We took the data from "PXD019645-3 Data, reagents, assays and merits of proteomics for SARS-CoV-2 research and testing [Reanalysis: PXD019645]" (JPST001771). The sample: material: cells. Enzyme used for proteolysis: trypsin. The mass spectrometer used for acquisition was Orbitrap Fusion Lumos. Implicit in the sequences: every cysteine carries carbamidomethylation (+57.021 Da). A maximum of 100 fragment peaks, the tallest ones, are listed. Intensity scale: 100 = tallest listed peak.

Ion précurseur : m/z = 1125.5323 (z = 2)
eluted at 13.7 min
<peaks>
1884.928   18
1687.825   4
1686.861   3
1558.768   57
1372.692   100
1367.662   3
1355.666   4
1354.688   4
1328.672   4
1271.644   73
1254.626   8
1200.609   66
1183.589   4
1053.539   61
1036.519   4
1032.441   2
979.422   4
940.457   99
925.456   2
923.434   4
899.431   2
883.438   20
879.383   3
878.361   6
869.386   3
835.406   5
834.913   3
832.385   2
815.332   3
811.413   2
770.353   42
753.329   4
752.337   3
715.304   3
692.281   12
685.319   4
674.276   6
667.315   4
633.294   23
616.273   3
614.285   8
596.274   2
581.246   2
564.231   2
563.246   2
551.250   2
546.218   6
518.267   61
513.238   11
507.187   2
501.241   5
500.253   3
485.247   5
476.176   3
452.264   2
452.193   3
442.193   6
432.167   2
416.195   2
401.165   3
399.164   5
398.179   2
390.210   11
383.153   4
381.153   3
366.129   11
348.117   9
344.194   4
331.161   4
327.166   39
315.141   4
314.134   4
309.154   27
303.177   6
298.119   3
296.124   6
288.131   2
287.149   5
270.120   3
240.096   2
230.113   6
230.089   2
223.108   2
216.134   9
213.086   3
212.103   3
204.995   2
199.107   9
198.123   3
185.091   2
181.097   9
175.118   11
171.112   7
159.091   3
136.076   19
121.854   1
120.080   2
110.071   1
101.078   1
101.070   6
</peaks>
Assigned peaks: {"175.118": "y1+ +R", "303.177": "y2+ +Q", "390.210": "y3+ +S", "518.267": "y4+ +Q", "633.294": "y5+ +D", "770.353": "y6+ +H", "883.438": "y7+ +L", "940.457": "y8+ +G", "1053.539": "y9+ +L", "1200.609": "y10+ +F", "1271.644": "y11+ +A", "1372.692": "y12+ +T", "1558.768": "y13+ +W", "1884.928": "y16+ +PTQ", "366.129": "b3+ +YSD", "564.231": "b5+ +PT", "692.281": "b6+ +Q", "878.361": "b7+ +W", "979.422": "b8+ +T", "500.253": "y4-H2O+", "501.241": "y4-NH3+", "616.273": "y5-NH3+", "752.337": "y6-H2O+", "753.329": "y6-NH3+", "923.434": "y8-NH3+", "1036.519": "y9-NH3+", "1183.589": "y10-NH3+", "1254.626": "y11-NH3+", "1354.688": "y12-H2O+", "1355.666": "y12-NH3+", "834.913": "y14-H2O++", "835.406": "y14-NH3++", "348.117": "b3-H2O+", "546.218": "b5-H2O+", "674.276": "b6-H2O+", "1032.441": "b9-H2O+", "223.108": "a2+", "171.112": "internal LG", "181.097": "internal PT-H2O", "185.091": "internal DP-CO", "199.107": "internal PT", "212.103": "internal TQ-H2O", "213.086": "internal DP", "230.113": "internal TQ", "288.131": "internal WT", "296.124": "internal DPT-H2O", "309.154": "internal PTQ-H2O", "314.134": "internal DPT", "327.166": "internal PTQ", "381.153": "internal HDQ", "401.165": "internal SDPT", "442.193": "internal DPTQ", "101.070": "immonium Q", "110.071": "immonium H", "120.080": "immonium F", "136.076": "immonium Y", "159.091": "immonium W"}
Match: YSDPTQWTAFLGLHDQSQR, very strong
Theoretical neutral mass: 2249.0501 Da; Explained intensity: 87%; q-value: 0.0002; Residues the ladder does not order: Y1-D3, P4-T5